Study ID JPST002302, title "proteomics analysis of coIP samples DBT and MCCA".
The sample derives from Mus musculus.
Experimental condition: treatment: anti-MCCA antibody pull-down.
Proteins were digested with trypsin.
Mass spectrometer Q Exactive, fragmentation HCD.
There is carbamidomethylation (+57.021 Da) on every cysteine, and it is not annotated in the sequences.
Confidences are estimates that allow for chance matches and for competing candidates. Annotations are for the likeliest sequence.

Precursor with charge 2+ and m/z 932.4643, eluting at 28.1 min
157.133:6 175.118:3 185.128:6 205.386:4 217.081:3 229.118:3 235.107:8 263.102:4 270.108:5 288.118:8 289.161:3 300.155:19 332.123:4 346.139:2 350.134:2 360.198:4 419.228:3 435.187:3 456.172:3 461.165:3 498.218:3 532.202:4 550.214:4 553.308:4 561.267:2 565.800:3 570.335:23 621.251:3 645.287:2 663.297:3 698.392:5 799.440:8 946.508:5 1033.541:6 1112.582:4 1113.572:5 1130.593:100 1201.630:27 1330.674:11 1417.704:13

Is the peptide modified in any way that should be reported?
Negative.

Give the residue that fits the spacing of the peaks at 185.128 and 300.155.
Peak-to-peak difference 115.027; matches aspartate (D), residue mass 115.027.

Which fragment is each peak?
1130.593 (y10); 1201.630 (y11); 570.335 (y5); 300.155 (b3); 1417.704 (y13); 1330.674 (y12); 799.440 (y7); 235.107 (FS internal); 288.118 (SEA internal); 157.133 (a2); 185.128 (b2); 1033.541 (y9); 698.392 (y6); 270.108 (SEA-H2O internal); 1113.572 (y10-NH3); 946.508 (y8); 553.308 (y5-NH3); 360.198 (y3); 332.123 (DFS-H2O internal); 1112.582 (y10-H2O); 263.102 (DF internal); 435.187 (FSEA internal); 289.161 (y2); 175.118 (y1); 217.081 (SE internal); 663.297 (b6); 229.118 (LD internal); 565.800 (y10++); 645.287 (b6-H2O); 561.267 (PSFTQ internal); 350.134 (DFS internal)

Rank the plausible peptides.
ALDFSEAPSFTQPLANR
Confidence: confident